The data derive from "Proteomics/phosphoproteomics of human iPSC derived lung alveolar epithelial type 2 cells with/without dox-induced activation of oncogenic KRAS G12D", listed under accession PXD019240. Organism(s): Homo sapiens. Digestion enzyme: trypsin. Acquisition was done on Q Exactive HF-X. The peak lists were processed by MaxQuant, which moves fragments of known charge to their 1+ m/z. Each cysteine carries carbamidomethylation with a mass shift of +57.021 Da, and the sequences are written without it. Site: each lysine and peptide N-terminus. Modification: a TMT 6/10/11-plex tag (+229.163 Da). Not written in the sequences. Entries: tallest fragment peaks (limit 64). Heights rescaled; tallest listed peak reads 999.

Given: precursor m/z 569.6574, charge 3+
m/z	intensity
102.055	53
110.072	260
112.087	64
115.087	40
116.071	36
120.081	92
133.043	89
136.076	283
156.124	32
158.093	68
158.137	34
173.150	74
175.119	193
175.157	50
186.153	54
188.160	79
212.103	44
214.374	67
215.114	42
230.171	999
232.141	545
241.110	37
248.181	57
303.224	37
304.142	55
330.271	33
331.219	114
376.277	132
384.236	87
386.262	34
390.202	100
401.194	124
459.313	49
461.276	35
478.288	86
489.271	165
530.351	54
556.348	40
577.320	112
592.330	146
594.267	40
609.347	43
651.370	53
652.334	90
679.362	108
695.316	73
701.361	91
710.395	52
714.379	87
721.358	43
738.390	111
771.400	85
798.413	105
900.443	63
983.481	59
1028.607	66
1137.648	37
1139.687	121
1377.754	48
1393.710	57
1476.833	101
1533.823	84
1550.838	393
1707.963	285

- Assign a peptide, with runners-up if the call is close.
  TFNSPNLKDGR
Posterior probability: 99%

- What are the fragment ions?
  230.171,whole tag
232.141,y2
175.119,y1
592.330,b3
331.219,b1
679.362,b4
120.081,immonium F
478.288,b2
158.093,y1-NH3
1028.607,y7
112.087,immonium R-NH3
651.370,a4
215.114,y2-NH3
303.224,a1